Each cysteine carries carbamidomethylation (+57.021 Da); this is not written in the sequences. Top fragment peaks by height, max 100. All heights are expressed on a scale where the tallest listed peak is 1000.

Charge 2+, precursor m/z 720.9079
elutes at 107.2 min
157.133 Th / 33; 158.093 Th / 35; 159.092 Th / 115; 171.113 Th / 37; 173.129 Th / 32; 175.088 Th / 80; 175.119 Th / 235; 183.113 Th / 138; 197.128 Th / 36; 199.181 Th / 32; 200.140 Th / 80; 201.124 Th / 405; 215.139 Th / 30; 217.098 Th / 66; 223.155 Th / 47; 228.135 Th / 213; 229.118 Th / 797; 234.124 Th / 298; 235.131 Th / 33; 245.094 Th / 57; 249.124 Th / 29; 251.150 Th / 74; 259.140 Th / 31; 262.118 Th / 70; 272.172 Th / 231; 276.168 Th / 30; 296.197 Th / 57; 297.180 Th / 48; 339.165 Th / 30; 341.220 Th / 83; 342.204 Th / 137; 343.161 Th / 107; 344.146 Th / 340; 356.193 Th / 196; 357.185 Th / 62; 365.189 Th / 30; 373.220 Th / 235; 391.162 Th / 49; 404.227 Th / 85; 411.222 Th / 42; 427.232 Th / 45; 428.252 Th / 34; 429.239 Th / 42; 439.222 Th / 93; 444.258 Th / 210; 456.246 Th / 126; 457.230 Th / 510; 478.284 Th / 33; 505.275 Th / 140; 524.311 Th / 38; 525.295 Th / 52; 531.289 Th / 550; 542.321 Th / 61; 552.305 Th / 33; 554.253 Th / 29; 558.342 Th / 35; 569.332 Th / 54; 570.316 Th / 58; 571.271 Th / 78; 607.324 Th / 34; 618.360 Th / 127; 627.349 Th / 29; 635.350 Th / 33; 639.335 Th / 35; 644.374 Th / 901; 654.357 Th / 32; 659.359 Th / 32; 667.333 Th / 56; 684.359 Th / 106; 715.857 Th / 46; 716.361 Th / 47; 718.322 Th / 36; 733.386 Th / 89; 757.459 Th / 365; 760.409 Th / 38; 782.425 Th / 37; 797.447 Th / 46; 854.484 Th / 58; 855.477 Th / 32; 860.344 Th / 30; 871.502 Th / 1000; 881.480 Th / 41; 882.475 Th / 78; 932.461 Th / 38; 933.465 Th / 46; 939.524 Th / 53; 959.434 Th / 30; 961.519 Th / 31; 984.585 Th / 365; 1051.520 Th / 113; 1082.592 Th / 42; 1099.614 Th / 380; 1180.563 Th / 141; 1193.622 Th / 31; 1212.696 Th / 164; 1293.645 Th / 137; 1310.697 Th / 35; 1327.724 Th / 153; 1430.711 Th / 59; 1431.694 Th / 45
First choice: IDLDINILSAPTR
Confidence: 99%
Competing matches: nothing close
Mods: none; Formula: C63H109N17O21; Calculated mass: 1439.7984 Da; Error: +2.0 ppm; Share of listed intensity explained: 68%; Termini: one end was not made by the enzyme
Explained peaks: 158.093 y1-NH3, 175.119 y1, 200.140 int IN-CO, 201.124 a2, 228.135 int IN, 229.118 b2, 259.140 y2-NH3, 276.168 y2, 341.220 int INI, 342.204 b3, 343.161 int DIN, 344.146 int DLD, 356.193 y3-NH3, 373.220 y3, 427.232 y4-NH3, 428.252 int NILS, 429.239 a4, 439.222 b4-H2O, 444.258 y4, 456.246 int LDIN, 457.230 b4, 531.289 y5, 542.321 a5, 552.305 b5-H2O, 570.316 b5, 627.349 y6-NH3, 644.374 y6, 667.333 b6-NH3, 684.359 b6, 757.459 y7, 797.447 b7, 871.502 y8, 984.585 y9, 1082.592 y10-NH3, 1099.614 y10, 1212.696 y11, 1310.697 y12-NH3, 1327.724 y12

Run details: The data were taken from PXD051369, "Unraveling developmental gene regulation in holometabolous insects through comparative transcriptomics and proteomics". Sampled organism(s): Bombyx mori. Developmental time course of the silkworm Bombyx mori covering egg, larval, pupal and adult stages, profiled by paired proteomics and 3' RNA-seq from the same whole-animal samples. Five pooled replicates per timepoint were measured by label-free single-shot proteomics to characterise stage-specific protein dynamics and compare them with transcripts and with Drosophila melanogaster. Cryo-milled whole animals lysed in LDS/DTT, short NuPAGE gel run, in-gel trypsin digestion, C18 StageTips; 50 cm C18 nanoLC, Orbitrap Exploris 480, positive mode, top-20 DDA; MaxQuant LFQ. Conditions of this sample: material: whole animal; time: egg, freshly laid (white); stage: egg. Digest: trypsin. Mass spectrometer Orbitrap Exploris 480, fragmentation HCD.